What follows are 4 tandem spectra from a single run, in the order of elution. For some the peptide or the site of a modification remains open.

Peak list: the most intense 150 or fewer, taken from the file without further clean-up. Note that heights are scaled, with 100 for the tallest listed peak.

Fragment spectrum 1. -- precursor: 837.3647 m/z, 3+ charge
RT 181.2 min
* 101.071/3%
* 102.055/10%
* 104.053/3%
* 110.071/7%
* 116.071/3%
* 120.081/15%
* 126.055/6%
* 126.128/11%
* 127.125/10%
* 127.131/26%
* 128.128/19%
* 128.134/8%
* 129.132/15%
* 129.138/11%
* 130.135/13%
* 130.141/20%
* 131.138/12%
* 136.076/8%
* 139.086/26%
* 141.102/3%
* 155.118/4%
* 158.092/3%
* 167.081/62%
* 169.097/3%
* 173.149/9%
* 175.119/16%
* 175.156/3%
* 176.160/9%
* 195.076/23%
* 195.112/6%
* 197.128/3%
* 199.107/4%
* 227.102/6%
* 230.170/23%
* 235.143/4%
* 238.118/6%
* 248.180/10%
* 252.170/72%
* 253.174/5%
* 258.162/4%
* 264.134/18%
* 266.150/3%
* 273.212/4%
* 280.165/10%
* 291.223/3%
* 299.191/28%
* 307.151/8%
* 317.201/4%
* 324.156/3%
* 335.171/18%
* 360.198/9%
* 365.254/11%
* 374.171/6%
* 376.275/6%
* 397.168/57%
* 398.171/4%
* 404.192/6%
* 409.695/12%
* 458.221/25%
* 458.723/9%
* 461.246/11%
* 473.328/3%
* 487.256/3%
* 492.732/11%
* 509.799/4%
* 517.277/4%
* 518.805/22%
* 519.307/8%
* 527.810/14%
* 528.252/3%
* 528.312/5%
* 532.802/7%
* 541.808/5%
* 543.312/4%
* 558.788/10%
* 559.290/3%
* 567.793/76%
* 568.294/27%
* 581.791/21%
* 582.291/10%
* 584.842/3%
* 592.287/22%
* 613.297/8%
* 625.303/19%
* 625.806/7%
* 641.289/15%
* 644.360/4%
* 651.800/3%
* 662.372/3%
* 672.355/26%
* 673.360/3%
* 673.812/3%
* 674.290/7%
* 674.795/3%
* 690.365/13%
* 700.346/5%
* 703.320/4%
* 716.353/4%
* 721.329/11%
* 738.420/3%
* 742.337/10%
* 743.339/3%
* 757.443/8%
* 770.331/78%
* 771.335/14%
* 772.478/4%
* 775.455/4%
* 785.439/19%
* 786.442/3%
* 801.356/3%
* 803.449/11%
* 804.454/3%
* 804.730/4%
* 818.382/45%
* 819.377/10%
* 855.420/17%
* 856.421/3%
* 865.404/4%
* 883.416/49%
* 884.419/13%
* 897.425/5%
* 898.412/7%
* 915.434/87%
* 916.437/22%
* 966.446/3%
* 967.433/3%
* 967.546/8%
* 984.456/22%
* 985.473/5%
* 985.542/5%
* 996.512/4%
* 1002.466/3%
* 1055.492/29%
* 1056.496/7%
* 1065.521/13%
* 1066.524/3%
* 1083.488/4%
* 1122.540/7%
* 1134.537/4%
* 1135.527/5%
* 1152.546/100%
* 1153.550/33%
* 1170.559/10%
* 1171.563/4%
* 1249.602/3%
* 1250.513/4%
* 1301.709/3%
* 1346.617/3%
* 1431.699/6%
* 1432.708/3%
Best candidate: [+229.1629]-S[+79.9663]PFEIIS[+79.9663]PPAS[+79.9663]PPEMTGQR
Est. probability: 0.98
Peak identities: y1+ +R at 175.119 | y3+ +GQ at 360.198 | y4+ +T at 461.246 | y5+ +M at 592.287 | y6+ +E at 721.329 | y7+ +P at 818.382 | y7++ at 409.695 | y8+ +P at 915.434 | y8++ at 458.221 | y11+ +PAS[+79.9663] at 1250.513 | y12++ +P at 674.290 | b1+ +[+229.1629]-S[+79.9663] at 397.168 | b3+ +PF at 641.289 | b4+ +E at 770.331 | b5+ +I at 883.416 | y1-NH3+ at 158.092 | y6-H2O+ at 703.320 | y7-NH3+ at 801.356 | y8-H2O+ at 897.425 | y8-NH3+ at 898.412 | y9-H3PO4+ at 984.456 | y9-H3PO4++ at 492.732 | y10-H3PO4+ at 1055.492 | y10-H3PO4++ at 528.252 | y11-H3PO4+ at 1152.546 | y12-H3PO4+ at 1249.602 | y12-H3PO4++ at 625.303 | b3-H3PO4+ at 543.312 | b4-H3PO4+ at 672.355 | b5-H3PO4+ at 785.439 | b5-H2O+ at 865.404 | b7-H3PO4+ at 1065.521 | a3+ at 613.297 | a4+ at 742.337 | a5+ at 855.420 | internal-PA-CO at 141.102 | internal-PA at 169.097 | internal-PP at 195.112 | internal-PE-CO at 199.107 | internal-PE at 227.102 | internal-PPA at 266.150 | internal-PPE at 324.156 | internal-PFE at 374.171 | internal-PFEI at 487.256 | imm(Q) at 101.071 | imm(E) at 102.055 | imm(M) at 104.053 | imm(F) at 120.081 | intact tag at 230.170 | tag reporter at 126.128 | tag reporter at 127.125 | tag reporter at 127.131 | tag reporter at 128.128 | tag reporter at 128.134 | tag reporter at 129.132 | tag reporter at 129.138 | tag reporter at 130.135 | tag reporter at 130.141 | tag reporter at 131.138 | b1+ isotope at 398.171 | y8++ isotope at 458.723 | y12-H3PO4++ isotope at 625.806 | b4-H3PO4+ isotope at 673.360 | y12++ isotope at 674.795 | a4+ isotope at 743.339 | b4+ isotope at 771.335 | b5-H3PO4+ isotope at 786.442 | a5+ isotope at 856.421 | b5+ isotope at 884.419 | y8+ isotope at 916.437 | y10-H3PO4+ isotope at 1056.496 | b7-H3PO4+ isotope at 1066.524 | y11-H3PO4+ isotope at 1153.550

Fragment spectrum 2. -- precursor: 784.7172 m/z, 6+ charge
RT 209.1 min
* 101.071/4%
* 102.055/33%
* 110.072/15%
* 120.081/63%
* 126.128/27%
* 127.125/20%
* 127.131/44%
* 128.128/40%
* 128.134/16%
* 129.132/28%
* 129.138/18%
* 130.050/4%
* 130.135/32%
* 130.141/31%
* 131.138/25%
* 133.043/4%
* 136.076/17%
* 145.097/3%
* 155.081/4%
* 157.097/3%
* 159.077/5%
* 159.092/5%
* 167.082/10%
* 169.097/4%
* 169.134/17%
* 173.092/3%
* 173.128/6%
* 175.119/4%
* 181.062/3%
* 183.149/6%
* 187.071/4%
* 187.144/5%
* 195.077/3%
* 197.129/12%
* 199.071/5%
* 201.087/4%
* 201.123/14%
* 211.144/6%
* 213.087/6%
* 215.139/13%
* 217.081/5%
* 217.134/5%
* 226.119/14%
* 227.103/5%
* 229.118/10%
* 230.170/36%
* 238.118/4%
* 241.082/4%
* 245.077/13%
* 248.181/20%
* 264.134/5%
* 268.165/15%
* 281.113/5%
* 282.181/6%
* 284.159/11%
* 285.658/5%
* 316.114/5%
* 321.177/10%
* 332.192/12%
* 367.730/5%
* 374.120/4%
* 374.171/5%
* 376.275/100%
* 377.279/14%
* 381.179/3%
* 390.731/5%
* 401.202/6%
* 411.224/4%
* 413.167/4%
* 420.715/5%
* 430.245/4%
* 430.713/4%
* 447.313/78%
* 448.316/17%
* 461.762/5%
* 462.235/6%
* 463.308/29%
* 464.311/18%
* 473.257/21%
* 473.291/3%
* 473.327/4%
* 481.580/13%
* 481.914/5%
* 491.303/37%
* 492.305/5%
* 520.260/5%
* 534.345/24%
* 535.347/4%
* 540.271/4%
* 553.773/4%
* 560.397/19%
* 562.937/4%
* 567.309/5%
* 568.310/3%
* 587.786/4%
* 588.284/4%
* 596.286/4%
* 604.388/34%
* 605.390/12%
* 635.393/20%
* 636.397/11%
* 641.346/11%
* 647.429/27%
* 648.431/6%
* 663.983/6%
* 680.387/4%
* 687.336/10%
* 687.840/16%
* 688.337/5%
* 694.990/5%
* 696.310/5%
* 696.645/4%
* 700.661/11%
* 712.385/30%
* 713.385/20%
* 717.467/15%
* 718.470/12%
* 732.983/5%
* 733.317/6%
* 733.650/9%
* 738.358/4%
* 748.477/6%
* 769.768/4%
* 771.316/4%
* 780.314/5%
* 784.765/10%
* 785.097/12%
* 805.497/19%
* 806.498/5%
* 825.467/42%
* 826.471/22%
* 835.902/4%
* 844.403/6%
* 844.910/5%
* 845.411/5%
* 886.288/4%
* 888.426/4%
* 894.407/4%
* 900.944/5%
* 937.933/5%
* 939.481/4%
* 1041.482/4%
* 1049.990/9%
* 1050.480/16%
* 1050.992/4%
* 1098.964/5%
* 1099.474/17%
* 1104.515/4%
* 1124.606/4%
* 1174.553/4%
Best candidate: [+229.1629]-DQPAALPLAEETANLPPS[+79.9663]PPPS[+79.9663]PASEQTATVEEDLLTASK[+229.1629] selected as M+2
Est. probability: 0.20
Close rivals: [+229.1629]-DQPAALPLAEET[+79.9663]AN[+0.9840]LPPS[+79.9663]PPPSPASEQTATVEEDLLTASK[+229.1629] selected as M+1 (0.10); anything else (0.70)
Peak identities, assuming the first: y1+ +K[+229.1629] at 376.275 | y2+ +S at 463.308 | y3+ +A at 534.345 | y4+ +T at 635.393 | y5+ +L at 748.477 | b2+ +[+229.1629]-DQ at 473.257 | b4+ +PA at 641.346 | b5+ +A at 712.385 | b6+ +L at 825.467 | internal-ALP at 282.181 | internal-EED at 374.120 | internal-ATVE at 401.202 | internal-PLAE at 411.224 | internal-PLAEE at 540.271 | imm(Q) at 101.071 | imm(E) at 102.055 | intact tag at 230.170 | tag reporter at 126.128 | tag reporter at 127.125 | tag reporter at 127.131 | tag reporter at 128.128 | tag reporter at 128.134 | tag reporter at 129.132 | tag reporter at 129.138 | tag reporter at 130.135 | tag reporter at 130.141 | tag reporter at 131.138 | y1+ isotope at 377.279 | y2+ isotope at 464.311 | y3+ isotope at 535.347 | y4+ isotope at 636.397 | b5+ isotope at 713.385 | b6+ isotope at 826.471

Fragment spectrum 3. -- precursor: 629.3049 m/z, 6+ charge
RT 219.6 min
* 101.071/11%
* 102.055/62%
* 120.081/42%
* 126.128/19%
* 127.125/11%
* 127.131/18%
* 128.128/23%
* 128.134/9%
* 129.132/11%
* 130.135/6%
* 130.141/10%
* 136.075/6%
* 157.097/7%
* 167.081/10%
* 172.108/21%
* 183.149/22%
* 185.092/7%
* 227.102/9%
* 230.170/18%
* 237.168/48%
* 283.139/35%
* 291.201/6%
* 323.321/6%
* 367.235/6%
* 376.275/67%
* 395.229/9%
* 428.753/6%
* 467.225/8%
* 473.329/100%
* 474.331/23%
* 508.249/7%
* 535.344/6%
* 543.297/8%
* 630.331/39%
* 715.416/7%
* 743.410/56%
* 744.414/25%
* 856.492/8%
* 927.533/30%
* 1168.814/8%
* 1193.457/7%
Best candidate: [+229.1629]-TPDSLIAFIPGQPS[+79.9663]PIPEVSEES[+79.9663]EEEEPK[+229.1629] selected as M+1
Est. probability: 0.25
Close rivals: [+229.1629]-TPDSLIAFIPGQPS[+79.9663]PIPEVS[+79.9663]EESEEEEPK[+229.1629] selected as M+1 (0.25); [+229.1629]-TPDSLIAFIPGQPSPIPEVS[+79.9663]EES[+79.9663]EEEEPK[+229.1629] selected as M+1 (0.05); anything else (0.45)
These differ only in where the modification sits.
Peak identities, assuming the first: y1+ +K[+229.1629] at 376.275 | y2+ +P at 473.329 | y2++ at 237.168 | b3+ +[+229.1629]-TPD at 543.297 | b5+ +SL at 743.410 | b6+ +I at 856.492 | b7+ +A at 927.533 | a5+ at 715.416 | internal-PE at 227.102 | internal-PGQ at 283.139 | imm(Q) at 101.071 | imm(E) at 102.055 | imm(F) at 120.081 | intact tag at 230.170 | tag reporter at 126.128 | tag reporter at 127.125 | tag reporter at 127.131 | tag reporter at 128.128 | tag reporter at 128.134 | tag reporter at 129.132 | tag reporter at 130.135 | tag reporter at 130.141 | y2+ isotope at 474.331 | b5+ isotope at 744.414

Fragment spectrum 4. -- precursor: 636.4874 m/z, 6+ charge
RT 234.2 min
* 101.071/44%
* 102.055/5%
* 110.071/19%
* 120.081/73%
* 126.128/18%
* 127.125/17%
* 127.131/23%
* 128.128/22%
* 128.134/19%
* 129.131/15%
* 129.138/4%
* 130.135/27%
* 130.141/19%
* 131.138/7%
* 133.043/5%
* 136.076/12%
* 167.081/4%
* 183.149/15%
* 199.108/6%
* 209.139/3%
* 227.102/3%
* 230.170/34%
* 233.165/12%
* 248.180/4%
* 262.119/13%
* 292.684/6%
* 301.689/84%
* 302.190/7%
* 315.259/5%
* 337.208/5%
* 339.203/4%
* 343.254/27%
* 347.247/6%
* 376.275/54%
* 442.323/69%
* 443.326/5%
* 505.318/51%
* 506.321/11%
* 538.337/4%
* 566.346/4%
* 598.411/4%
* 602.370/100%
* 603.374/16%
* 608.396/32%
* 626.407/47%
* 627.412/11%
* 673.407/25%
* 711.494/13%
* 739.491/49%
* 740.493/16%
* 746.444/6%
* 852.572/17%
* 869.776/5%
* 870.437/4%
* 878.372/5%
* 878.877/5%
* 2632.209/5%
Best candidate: [+229.1629]-IVPSLLFNLQHVEEAES[+79.9663]RS[+79.9663]PS[+79.9663]PLQAPEK[+229.1629]
Est. probability: 0.65
Close rivals: anything else (0.35)
Peak identities: y1+ +K[+229.1629] at 376.275 | y2+ +E at 505.318 | y3+ +P at 602.370 | y3++ at 301.689 | y4+ +A at 673.407 | y4++ at 337.208 | b1+ +[+229.1629]-I at 343.254 | b2+ +V at 442.323 | b4+ +PS at 626.407 | b5+ +L at 739.491 | b6+ +L at 852.572 | b11++ at 746.444 | y3-H2O++ at 292.684 | b4-H2O+ at 608.396 | a1+ at 315.259 | a4+ at 598.411 | a5+ at 711.494 | internal-PE-CO at 199.108 | internal-PE at 227.102 | internal-FN at 262.119 | internal-PLQ at 339.203 | imm(Q) at 101.071 | imm(E) at 102.055 | imm(H) at 110.071 | imm(F) at 120.081 | intact tag at 230.170 | tag reporter at 126.128 | tag reporter at 127.125 | tag reporter at 127.131 | tag reporter at 128.128 | tag reporter at 128.134 | tag reporter at 129.131 | tag reporter at 129.138 | tag reporter at 130.135 | tag reporter at 130.141 | tag reporter at 131.138 | y3++ isotope at 302.190 | b2+ isotope at 443.326 | y2+ isotope at 506.321 | y3+ isotope at 603.374 | b4+ isotope at 627.412 | b5+ isotope at 740.493

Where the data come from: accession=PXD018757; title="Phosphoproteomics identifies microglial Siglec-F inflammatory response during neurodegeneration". In terms of species, the sample is from Mus musculus. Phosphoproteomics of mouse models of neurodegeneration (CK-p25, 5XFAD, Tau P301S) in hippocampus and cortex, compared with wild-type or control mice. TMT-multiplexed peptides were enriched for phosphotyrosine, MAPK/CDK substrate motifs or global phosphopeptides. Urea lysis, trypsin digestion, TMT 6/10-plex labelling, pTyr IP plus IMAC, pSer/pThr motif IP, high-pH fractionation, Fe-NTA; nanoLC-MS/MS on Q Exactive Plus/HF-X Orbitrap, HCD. Sample details: method: TMT labelled, phosphopeptide enrichment, LC-MS/MS. Proteins were subjected to digestion with trypsin. Fragmentation by HCD.